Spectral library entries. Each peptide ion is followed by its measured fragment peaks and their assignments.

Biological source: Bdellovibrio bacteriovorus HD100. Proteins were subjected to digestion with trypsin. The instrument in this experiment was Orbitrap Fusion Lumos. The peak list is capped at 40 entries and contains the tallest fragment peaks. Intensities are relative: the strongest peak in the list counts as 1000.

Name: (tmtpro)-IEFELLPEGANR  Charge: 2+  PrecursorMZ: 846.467
[
226.1175 [89]
226.8139 [525]
226.8300 [427]
230.1699 [81]
305.2141 [230] cleaved tag
390.3022 [252] a(1)
394.2344 [88]
394.7350 [97]
417.2192 [506] y(4)
418.2978 [374] b(1)
429.7523 [97]
547.3384 [306] b(2)
562.3503 [235]
626.2854 [216] y(6)-NH3
643.3135 [451] y(6)
694.4063 [101] b(3)
756.3968 [133] y(7)
807.4008 [167]
823.4490 [302] b(4)
837.9619 [102]
838.4501 [88]
869.4799 [235] y(8)
936.5316 [263] b(5)
937.5380 [362]
999.5294 [93]
1049.6210 [167] b(6)
1050.6182 [285]
1145.5979 [168] y(10)
1146.5931 [335]
1179.5270 [151]
1274.6322 [123] y(11)
1275.6360 [462]
1388.7184 [75]
1460.7488 [74]
1463.7666 [181]
1514.7690 [167]
1530.7878 [215]
1531.7904 [915]
1533.7896 [1000]
1537.8090 [744]
]
Conf.: firm